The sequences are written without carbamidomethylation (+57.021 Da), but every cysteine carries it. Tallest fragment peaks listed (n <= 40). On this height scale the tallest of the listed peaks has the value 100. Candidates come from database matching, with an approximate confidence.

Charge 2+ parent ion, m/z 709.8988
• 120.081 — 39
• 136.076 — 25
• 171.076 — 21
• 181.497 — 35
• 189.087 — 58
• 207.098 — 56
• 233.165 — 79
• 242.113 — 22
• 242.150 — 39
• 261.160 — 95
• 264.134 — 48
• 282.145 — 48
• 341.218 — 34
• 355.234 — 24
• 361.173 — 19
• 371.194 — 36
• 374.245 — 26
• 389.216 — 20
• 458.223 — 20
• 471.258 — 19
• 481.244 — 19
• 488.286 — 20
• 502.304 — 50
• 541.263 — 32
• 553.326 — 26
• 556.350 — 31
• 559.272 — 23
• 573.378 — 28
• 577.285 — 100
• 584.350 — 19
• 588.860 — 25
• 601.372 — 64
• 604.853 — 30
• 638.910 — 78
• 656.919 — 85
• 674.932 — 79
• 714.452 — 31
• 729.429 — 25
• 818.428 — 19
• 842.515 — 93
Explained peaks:
* 207.098 = y2
* 577.285 = y6
* 818.428 = y9
* 261.160 = b2
* 374.245 = b3
* 502.304 = b4
* 601.372 = b5
* 714.452 = b6
* 842.515 = b8
* 189.087 = y2-H2O
* 361.173 = y4-H2O
* 559.272 = y6-H2O
* 584.350 = b5-NH3
* 233.165 = a2
* 573.378 = a5
* 242.150 = internal-LQ
* 341.218 = internal-LQV
* 355.234 = internal-LLQ
* 371.194 = internal-APTT
* 458.223 = internal-PTTAS
* 120.081 = F immonium
Possible sequences:
  FLLQVLGAPTTAST	99%
PTMs: none
Monoisotopic mass: 1417.7817 Da
Precursor mass error: +1.0 ppm
Intensity explained: 58%
Backbone bonds with an ion: 7 of 13
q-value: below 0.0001
Source protein: Protein ACTIVITY OF BC1 COMPLEX KINASE 3 (KIW84_076374, A0A9D4VY11)
Observed mass: 1417.783 Da
Order taken from the database: F1-L2, G7-A8, P9-A12, S13-T14

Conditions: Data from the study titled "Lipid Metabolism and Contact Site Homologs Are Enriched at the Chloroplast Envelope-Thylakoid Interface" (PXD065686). The sample analysed here came from Lathyrus oleraceus. Recorded for this sample: material: chloroplast membrane fraction; extract: sucrose gradient membrane fraction, in-gel tryptic digest. Proteolytic enzyme: trypsin. Instrument | Orbitrap Eclipse.